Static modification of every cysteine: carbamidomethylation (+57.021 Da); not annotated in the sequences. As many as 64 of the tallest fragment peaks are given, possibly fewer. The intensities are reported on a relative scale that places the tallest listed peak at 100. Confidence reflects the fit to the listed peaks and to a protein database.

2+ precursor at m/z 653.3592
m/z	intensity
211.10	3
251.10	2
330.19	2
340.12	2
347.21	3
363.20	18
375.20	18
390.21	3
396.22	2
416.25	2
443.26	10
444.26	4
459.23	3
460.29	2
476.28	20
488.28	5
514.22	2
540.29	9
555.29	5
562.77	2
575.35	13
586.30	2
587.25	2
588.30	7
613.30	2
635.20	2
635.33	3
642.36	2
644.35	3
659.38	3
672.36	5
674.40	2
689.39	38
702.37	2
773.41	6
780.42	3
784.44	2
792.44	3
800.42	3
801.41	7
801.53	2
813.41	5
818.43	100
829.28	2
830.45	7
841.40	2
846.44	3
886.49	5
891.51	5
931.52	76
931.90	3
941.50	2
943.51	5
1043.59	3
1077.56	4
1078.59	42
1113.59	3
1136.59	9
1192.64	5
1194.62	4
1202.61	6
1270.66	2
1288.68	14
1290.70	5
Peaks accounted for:
ion	m/z
y3 +TSR	363.20
y4 +L	476.28
y5 +V	575.35
y6 +N	689.39
y7 +E	818.43
y8 +L	931.52
y9 +F	1078.59
y10 +N	1192.64
b3 +LNF	375.20
b4 +L	488.28
b7 +ENV	830.45
b8 +L	943.51
y6-NH3	672.36
y7-H2O	800.42
y7-NH3	801.41
y10-NH3²⁺	588.30
b2-NH3	211.10
b7-NH3	813.41
b10-H2O	1113.59
a3	347.21
a4	460.29
parent-H2O²⁺	644.35
Proposed sequence: LNFLENVLTSR (almost certain, 99%)
Chemical formula: C58H96N16O18 | Calculated mass: 1304.7089 Da | Mass error: -3.8 ppm | Intensity explained: 72% | Protein match: PhoD-like phosphatase domain-containing protein (PDIGIT_LOCUS2049, A0A9W4U7C8) | Protein positions: 1004-1014 | Protein's organism: Periconia digitata | Residues the ladder does not order: T9-R11

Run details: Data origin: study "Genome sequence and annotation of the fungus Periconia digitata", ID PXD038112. The specimen is from Periconia digitata. Proteomic data were generated to support genome annotation of the fungus Periconia digitata, grown in several liquid media. Mycelium proteins were extracted sequentially with different buffers and analysed by LC-MS/MS. The sample: strain: Y3 (CNCM I-4278); material: mycelium. enzyme=trypsin. Instrument of acquisition: timsTOF Pro.